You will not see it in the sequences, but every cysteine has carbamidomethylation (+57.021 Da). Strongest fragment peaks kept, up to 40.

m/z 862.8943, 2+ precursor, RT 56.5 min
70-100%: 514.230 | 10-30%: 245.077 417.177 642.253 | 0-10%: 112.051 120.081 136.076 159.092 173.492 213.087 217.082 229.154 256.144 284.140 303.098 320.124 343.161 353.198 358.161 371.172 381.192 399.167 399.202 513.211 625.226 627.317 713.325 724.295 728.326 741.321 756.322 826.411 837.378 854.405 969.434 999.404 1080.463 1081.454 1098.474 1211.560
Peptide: DELPDWNEVLPPWD - near certain, 99%
PTMs: none
Chemical formula: C80H109N17O26
Protein match: Neurosecretory protein VGF (VGF, O15240)
Protein's organism: Homo sapiens
Measured neutral mass: 1723.774 Da
Termini: one end was not made by the enzyme
Fragment assignments: 159.092: W immonium; 213.087: int(PD); 217.082: a2; 245.077: b2; 256.144: int(PW-CO); 284.140: int(PW); 320.124: y2; 343.161: int(NEV); 358.161: b3; 381.192: int(PPW); 399.167: y3-H2O; 417.177: y3; 513.211: int(PDWN); 514.230: y4; 627.317: y5; 642.253: int(PDWNE); 728.326: a6; 741.321: int(PDWNEV); 756.322: b6; 999.404: b8; 1080.463: b9-H2O; 1081.454: b9-NH3; 1098.474: b9; 1211.560: b10

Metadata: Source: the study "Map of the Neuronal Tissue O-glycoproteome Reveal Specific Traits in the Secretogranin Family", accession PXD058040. Organism(s): Homo sapiens. Conditions of this sample: strain: SH-SY5Y; material: conditioned culture medium (secretome); genotype: wild type; medium: serum-free RPMI. Proteolysis: trypsin. Data were collected with HCD fragmentation on Orbitrap Fusion.